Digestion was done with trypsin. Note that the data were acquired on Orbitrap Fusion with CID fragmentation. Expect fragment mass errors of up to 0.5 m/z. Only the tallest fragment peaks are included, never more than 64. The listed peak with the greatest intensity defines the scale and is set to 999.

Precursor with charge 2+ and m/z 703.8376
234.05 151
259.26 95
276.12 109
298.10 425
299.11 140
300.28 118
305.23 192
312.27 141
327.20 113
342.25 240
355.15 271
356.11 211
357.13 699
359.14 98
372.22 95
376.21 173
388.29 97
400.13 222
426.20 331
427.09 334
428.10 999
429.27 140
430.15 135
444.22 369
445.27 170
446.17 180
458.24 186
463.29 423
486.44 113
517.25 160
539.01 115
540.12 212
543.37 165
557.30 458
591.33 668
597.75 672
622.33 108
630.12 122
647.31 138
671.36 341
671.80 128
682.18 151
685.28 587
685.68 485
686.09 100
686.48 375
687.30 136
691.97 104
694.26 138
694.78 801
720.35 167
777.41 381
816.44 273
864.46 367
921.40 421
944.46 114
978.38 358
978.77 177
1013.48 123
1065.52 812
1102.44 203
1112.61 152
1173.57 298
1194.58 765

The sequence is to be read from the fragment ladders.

Precursor m/z 703.8376, charge 2+, neutral mass 1405.661 Da.

The y ladder begins at 19.018 (water plus a proton) and is read from the C-terminus:
y2 234.05: +215.03 = a gap (could be K/Q + S, or N + T, in either order)
y3 305.23: +71.18 = A
y4 376.21: +70.98 = A
y5 463.29: +87.08 = S
y? 591.33: +128.04 = a gap (could be K/Q, or A + G, in either order)
y? 720.35: +129.02 = E
y? 777.41: +57.06 = G
y? 864.46: +87.05 = S
y? 921.40: +56.94 = G
y? 978.38: +56.98 = G
y? 1065.52: +87.14 = S
y? 1194.58: +129.06 = E
From the last y ion to the whole peptide (MH+): 212.09 = a gap (could be D + P, or L/I + V, in either order)

Stepping through the b ions from the N-terminus, beginning from a proton (1.007):
b? 342.25: +341.24 = an unread stretch
b? 429.27: +87.02 = S
b? 486.44: +57.17 = G
b? 543.37: +56.93 = G
b? 816.44: +273.07 = a gap (could be C(+57.02) + L/I, or S + W, in either order)
b? 944.46: +128.02 = a gap (could be K/Q, or A + G, in either order)
b? 1102.44: +157.98 = a gap (could be A + S, or G + T, in either order)
b? 1173.57: +71.13 = A
From the end of the b ladder to the whole peptide (MH+, less water): 215.09 = a gap (could be K/Q + S, or N + T, in either order)

Partial sequence: [212.09]ESGGSGE[128.02]SAA[215.03].

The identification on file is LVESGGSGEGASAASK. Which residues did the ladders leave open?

LV accounts for the 212.09 gap (calc. 212.152).
GA accounts for the 128.02 gap (calc. 128.059).
SK accounts for the 215.03 gap (calc. 215.127).
Whole peptide: calculated 1405.669 Da, measured 1405.661.

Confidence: very strong
Fragment ions:
- 1065.52: y13
- 694.78: prec-H2O^2
- 1194.58: y14
- 597.75: y14^2
- 591.33: y7
- 463.29: y5
- 921.40: y11
- 777.41: y9
- 864.46: y10
- 978.38: y12
- 1173.57: b14
- 816.44: b9
- 342.25: b3
- 1102.44: b13
- 305.23: y3
- 458.24: a5
- 376.21: y4
- 720.35: y8
- 543.37: b6
- 234.05: y2
- 429.27: b4
- 647.31: y15^2
- 1013.48: b12-H2O
- 944.46: b11
- 486.44: b5